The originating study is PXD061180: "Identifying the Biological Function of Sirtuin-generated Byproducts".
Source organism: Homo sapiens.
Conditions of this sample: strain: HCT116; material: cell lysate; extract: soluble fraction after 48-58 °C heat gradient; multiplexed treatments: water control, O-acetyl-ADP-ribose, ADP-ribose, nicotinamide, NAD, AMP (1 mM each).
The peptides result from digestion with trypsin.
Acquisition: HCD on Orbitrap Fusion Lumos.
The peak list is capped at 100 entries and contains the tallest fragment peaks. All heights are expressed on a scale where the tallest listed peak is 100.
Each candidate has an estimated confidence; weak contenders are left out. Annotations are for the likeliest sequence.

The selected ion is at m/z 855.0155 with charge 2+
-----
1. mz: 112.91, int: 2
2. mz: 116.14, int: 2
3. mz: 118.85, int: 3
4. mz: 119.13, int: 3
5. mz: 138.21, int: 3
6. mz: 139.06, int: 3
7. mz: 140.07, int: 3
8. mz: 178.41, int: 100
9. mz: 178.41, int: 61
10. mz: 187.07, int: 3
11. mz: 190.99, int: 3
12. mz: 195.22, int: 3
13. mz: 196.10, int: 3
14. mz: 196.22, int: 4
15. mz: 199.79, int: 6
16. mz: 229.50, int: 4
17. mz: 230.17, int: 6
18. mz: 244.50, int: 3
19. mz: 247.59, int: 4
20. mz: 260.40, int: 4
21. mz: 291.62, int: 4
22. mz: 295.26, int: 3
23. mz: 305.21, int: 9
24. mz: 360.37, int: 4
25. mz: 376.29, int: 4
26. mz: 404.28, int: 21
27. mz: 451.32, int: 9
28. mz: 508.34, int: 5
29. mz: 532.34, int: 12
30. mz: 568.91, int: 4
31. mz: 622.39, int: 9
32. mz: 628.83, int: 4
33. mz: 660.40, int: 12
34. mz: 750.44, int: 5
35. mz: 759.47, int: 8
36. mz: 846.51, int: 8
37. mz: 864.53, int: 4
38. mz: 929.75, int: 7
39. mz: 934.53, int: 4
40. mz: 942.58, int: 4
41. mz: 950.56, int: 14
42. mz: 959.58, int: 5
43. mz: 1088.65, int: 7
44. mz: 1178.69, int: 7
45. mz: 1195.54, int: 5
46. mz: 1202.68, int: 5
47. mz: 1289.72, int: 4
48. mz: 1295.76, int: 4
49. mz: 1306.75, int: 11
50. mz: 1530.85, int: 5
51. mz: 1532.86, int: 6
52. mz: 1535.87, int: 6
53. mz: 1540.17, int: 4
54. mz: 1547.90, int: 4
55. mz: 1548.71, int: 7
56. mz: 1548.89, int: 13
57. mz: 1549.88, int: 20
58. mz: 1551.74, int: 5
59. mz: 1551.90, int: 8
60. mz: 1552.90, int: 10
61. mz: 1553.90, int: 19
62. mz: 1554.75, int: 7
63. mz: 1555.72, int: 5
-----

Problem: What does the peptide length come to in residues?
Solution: Peptide length = 11 residues.

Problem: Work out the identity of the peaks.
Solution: 451.32 y_1 +K[+304.2071], 508.34 y_2 +G, 622.39 y_3 +N, 750.44 y_4 +Q, 950.56 y_6 +SL, 404.28 b_1 +[+304.2071]-V, 532.34 b_2 +Q, 660.40 b_4 +GA, 759.47 b_5 +V, 846.51 b_6 +S, 959.58 b_7 +L, 376.29 a_1, 305.21 intact tag

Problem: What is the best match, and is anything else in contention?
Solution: [+304.2071]-VQGAVSLQNGK[+304.2071]
Certainty: high

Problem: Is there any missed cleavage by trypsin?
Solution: None were missed.

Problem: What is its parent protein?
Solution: MAP kinase-interacting serine/threonine-protein kinase 1 (MKNK1, Q9BUB5), residues 63 to 73.

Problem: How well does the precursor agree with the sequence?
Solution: The calculated value is m/z 855.0137, and the resulting error is +2.1 ppm.